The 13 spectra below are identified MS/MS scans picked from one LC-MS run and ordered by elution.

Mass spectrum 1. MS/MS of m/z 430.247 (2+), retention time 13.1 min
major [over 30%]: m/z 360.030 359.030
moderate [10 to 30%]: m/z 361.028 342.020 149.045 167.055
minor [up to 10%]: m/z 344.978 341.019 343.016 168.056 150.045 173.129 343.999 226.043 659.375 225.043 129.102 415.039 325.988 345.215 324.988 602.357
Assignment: SIGEKPTK [very likely]
Monoisotopic mass: 858.4811 Da | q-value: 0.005
Fragment assignments: 129.102 [y1-H2O]; 173.129 [a2]; 345.215 [y3]; 602.357 [y5]; 659.375 [y6]

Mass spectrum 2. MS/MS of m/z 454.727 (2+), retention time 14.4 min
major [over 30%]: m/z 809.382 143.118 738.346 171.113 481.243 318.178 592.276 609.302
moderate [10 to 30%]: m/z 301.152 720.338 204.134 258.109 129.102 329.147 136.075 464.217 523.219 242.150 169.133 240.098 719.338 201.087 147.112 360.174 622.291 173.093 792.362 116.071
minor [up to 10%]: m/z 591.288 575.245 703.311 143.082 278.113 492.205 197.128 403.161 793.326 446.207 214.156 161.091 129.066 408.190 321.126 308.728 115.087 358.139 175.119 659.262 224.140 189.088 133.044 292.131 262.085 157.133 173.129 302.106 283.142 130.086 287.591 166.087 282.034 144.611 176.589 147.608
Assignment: VAEQYNGK [near certain]
Monoisotopic mass: 907.4399 Da | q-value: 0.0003
Fragment assignments: 129.102 [y1-H2O]; 130.086 [y1-NH3]; 136.075 [Imm-Y]; 143.118 [a2]; 147.112 [y1]; 171.113 [b2]; 173.093 [internal-AE-CO]; 201.087 [internal-AE]; 204.134 [y2]; 240.098 [internal-EQ-H2O]; 258.109 [internal-EQ]; 278.113 [internal-YN]; 292.131 [internal-QY]; 301.152 [y3-NH3]; 318.178 [y3]; 329.147 [internal-AEQ]; 464.217 [y4-NH3]; 481.243 [y4]; 592.276 [y5-NH3]; 609.302 [y5]; 720.338 [y6-H2O]; 738.346 [y6]; 792.362 [y7-NH3]; 809.382 [y7]

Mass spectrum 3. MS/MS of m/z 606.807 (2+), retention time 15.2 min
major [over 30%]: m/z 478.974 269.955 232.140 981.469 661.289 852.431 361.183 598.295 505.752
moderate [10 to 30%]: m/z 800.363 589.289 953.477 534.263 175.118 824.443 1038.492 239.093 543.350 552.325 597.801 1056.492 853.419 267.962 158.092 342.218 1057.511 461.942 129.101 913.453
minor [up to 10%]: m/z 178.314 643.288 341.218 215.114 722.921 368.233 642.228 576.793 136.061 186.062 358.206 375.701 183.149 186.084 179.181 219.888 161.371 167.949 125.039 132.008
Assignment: AGGPIRGGGEEGR [very likely]
Monoisotopic mass: 1211.6007 Da | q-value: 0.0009
Fragment assignments: 158.092 [a3]; 175.118 [y1]; 186.084 [b3]; 215.114 [y2-NH3]; 232.140 [y2]; 361.183 [y3]; 505.752 [y10-NH3 2+]; 534.263 [y11-NH3 2+]; 552.325 [b6]; 597.801 [parent-H2O 2+]; 598.295 [parent-NH3 2+]; 643.288 [y7-H2O]; 661.289 [y7]; 800.363 [y8-NH3]; 852.431 [b10]; 913.453 [y9-NH3]; 953.477 [a11]; 981.469 [b11]; 1038.492 [b12]

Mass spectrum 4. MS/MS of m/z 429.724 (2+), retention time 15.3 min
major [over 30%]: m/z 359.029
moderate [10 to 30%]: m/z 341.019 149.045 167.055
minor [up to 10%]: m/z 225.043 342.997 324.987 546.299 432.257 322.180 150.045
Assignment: TGGPNGSIR [very likely]
Monoisotopic mass: 857.4355 Da | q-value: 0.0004
Fragment assignments: 322.180 [y6 2+]; 432.257 [y4]; 546.299 [y5]

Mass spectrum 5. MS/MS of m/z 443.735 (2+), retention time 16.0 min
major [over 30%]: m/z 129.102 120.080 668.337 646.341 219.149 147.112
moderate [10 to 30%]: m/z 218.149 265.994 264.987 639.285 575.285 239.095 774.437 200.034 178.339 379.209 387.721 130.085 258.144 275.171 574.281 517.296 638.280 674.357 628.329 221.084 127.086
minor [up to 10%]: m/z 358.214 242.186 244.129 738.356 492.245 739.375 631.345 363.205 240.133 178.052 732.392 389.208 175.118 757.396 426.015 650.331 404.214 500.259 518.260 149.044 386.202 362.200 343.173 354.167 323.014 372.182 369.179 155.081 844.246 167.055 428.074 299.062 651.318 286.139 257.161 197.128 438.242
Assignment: GPTLENQK [very likely]
Monoisotopic mass: 885.4556 Da | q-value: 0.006
Fragment assignments: 127.086 [a2]; 129.102 [y1-H2O]; 130.085 [y1-NH3]; 147.112 [y1]; 155.081 [b2]; 257.161 [y2-H2O]; 258.144 [y2-NH3]; 275.171 [y2]; 372.182 [y3-NH3]; 389.208 [y3]; 518.260 [y4]; 631.345 [y5]; 732.392 [y6]

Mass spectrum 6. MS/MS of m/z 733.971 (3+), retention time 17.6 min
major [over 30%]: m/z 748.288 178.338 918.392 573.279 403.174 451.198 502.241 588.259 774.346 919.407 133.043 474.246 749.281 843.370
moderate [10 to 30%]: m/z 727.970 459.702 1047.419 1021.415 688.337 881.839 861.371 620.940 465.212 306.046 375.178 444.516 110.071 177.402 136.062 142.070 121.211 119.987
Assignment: EPGHVASNC(+57.02)SNEGIC(+57.02)HSC(+57.02)GK [very likely]
Monoisotopic mass: 2198.8892 Da | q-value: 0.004
Fragment assignments: 110.071 [Imm-H]; 133.043 [Imm-C(cam)]; 403.174 [b4-H2O]; 451.198 [y4]; 459.702 [y8 2+]; 502.241 [b5-H2O]; 573.279 [b6-H2O]; 588.259 [y5]; 727.970 [parent-H2O 3+]; 748.288 [y6]; 774.346 [b8-H2O]; 843.370 [y7-H2O]; 861.371 [y7]; 881.839 [y16-NH3 2+]; 918.392 [y8]; 1021.415 [b10-H2O]

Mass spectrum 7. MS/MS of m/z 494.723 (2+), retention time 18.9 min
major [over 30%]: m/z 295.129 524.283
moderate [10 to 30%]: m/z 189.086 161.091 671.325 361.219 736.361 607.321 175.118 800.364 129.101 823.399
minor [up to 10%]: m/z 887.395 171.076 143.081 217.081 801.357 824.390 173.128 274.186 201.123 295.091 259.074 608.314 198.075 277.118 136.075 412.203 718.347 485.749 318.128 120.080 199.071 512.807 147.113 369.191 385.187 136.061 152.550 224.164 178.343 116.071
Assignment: TSEM(+15.99)YSVR [near certain]
Monoisotopic mass: 987.4331 Da | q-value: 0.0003
Fragment assignments: 136.075 [Imm-Y]; 161.091 [a2]; 171.076 [b2-H2O]; 175.118 [y1]; 189.086 [b2]; 274.186 [y2]; 318.128 [b3]; 361.219 [y3]; 524.283 [y4]; 607.321 [y5-CH4SO]; 671.325 [y5]; 736.361 [y6-CH4SO]; 800.364 [y6]; 823.399 [y7-CH4SO]; 887.395 [y7]

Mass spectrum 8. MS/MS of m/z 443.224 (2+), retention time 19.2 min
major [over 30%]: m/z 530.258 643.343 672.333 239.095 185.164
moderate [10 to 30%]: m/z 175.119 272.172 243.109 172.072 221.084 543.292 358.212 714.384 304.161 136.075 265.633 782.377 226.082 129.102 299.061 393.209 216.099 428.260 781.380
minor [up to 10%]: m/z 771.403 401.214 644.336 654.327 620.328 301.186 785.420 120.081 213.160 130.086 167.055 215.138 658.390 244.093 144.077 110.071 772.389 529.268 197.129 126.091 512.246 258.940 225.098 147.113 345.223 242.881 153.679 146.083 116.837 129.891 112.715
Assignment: NGALPEER [near certain]
Monoisotopic mass: 884.4352 Da | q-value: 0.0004
Fragment assignments: 144.077 [a2]; 172.072 [b2]; 175.119 [y1]; 225.098 [b3-H2O]; 226.082 [b3-NH3]; 243.109 [b3]; 265.633 [y4 2+]; 304.161 [y2]; 512.246 [y4-H2O]; 530.258 [y4]; 643.343 [y5]; 714.384 [y6]; 771.403 [y7]

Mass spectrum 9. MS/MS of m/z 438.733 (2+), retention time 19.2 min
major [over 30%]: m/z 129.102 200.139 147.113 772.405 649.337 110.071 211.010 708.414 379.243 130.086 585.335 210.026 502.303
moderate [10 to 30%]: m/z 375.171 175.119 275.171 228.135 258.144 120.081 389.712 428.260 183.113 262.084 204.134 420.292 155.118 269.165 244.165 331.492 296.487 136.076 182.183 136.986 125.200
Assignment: NIM(+15.99)NLQK [very likely]
Monoisotopic mass: 875.4535 Da | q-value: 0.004
Fragment assignments: 129.102 [y1-H2O]; 130.086 [y1-NH3]; 147.113 [y1]; 200.139 [a2]; 228.135 [b2]; 258.144 [y2-NH3]; 275.171 [y2]; 375.171 [b3]; 502.303 [y4]; 585.335 [y5-CH4SO]; 649.337 [y5]

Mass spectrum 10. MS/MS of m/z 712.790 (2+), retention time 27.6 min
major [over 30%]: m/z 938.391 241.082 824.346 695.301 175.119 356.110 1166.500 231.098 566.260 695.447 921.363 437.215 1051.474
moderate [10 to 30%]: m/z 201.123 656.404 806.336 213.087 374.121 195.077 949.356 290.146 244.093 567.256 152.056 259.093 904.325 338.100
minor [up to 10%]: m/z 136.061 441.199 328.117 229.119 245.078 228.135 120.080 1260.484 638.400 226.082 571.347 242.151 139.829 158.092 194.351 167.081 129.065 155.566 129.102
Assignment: EEDLNEEEFDR [near certain]
Monoisotopic mass: 1423.5739 Da | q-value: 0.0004
Fragment assignments: 120.080 [Imm-F]; 158.092 [y1-NH3]; 175.119 [y1]; 201.123 [internal-DL-CO]; 226.082 [internal-NE-H2O]; 228.135 [internal-LN]; 229.119 [internal-DL]; 231.098 [a2]; 241.082 [b2-H2O]; 244.093 [internal-NE]; 245.078 [internal-ED]; 259.093 [b2]; 290.146 [y2]; 356.110 [b3-H2O]; 374.121 [b3]; 437.215 [y3]; 566.260 [y4]; 695.301 [y5]; 806.336 [y6-H2O]; 824.346 [y6]; 921.363 [y7-NH3]; 938.391 [y7]; 1051.474 [y8]; 1166.500 [y9]

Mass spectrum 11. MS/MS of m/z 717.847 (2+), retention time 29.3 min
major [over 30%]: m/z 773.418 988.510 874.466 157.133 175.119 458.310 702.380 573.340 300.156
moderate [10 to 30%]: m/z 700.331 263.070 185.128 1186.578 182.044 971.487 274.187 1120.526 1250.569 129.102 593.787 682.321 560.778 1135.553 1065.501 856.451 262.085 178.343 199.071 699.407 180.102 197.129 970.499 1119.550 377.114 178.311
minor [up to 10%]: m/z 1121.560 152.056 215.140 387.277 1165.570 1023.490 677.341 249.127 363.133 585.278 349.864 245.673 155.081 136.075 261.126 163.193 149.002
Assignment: ALDM(+15.99)NTAEDAIVR [near certain]
Monoisotopic mass: 1433.6820 Da | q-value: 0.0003
Fragment assignments: 157.133 [a2]; 175.119 [y1]; 185.128 [b2]; 262.085 [internal-M(+15.99)N]; 263.070 [internal-DM(+15.99)]; 274.187 [y2]; 300.156 [b3]; 363.133 [internal-M(+15.99)NT]; 377.114 [internal-DM(+15.99)N]; 387.277 [y3]; 458.310 [y4]; 573.340 [y5]; 682.321 [y12 2+]; 702.380 [y6]; 773.418 [y7]; 856.451 [y8-H2O]; 874.466 [y8]; 970.499 [y9-H2O]; 971.487 [y9-NH3]; 988.510 [y9]; 1135.553 [y10]; 1186.578 [y11-CH4SO]; 1250.569 [y11]

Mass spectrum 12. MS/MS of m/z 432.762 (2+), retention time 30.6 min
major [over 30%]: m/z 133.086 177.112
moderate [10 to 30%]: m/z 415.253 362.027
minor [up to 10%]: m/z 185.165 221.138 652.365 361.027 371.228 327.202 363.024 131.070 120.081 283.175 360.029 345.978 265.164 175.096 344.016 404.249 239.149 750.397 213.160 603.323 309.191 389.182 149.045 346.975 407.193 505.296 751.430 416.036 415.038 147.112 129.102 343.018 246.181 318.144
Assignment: LVFTSAVK [very likely]
Monoisotopic mass: 863.5117 Da | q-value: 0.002
Fragment assignments: 120.081 [Imm-F]; 129.102 [y1-H2O]; 147.112 [y1]; 185.165 [a2]; 213.160 [b2]; 246.181 [y2]; 404.249 [y4]; 505.296 [y5]; 652.365 [y6]; 751.430 [y7]

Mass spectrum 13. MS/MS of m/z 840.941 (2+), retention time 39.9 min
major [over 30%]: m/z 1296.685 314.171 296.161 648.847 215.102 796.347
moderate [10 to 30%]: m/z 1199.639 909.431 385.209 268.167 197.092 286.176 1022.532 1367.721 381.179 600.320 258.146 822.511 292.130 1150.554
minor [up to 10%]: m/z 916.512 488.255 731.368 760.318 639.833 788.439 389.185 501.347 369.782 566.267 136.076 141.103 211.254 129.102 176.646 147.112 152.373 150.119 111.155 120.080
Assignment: (+42.01)-ATVAPPADQATDLLQK [near certain]
Monoisotopic mass: 1679.8730 Da | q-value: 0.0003
Fragment assignments: 129.102 [y1-H2O]; 147.112 [y1]; 197.092 [b2-H2O]; 215.102 [b2]; 258.146 [y2-NH3]; 268.167 [internal-VAP]; 286.176 [a3]; 296.161 [b3-H2O]; 314.171 [b3]; 381.179 [internal-PPAD]; 385.209 [b4]; 501.347 [y4]; 600.320 [y11 2+]; 639.833 [y12-H2O 2+]; 648.847 [y12 2+]; 916.512 [y8]; 1199.639 [y11]; 1296.685 [y12]; 1367.721 [y13]

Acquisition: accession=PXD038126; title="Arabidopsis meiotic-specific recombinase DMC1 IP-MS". The sample was taken from Arabidopsis thaliana. Anti-FLAG immunoprecipitation; reduction with DTT, acrylamide alkylation, FASP trypsin digestion; nanoLC (EASY-nLC 1200, C18) coupled to Orbitrap Fusion Lumos, HCD data-dependent MS/MS; Proteome Discoverer/Mascot search with lysine ubiquitination. The sample: treatment: anti-FLAG immunoprecipitation. The protease used was trypsin. The peptide ions were fragmented by HCD; the mass spectrometer was Orbitrap Fusion Lumos.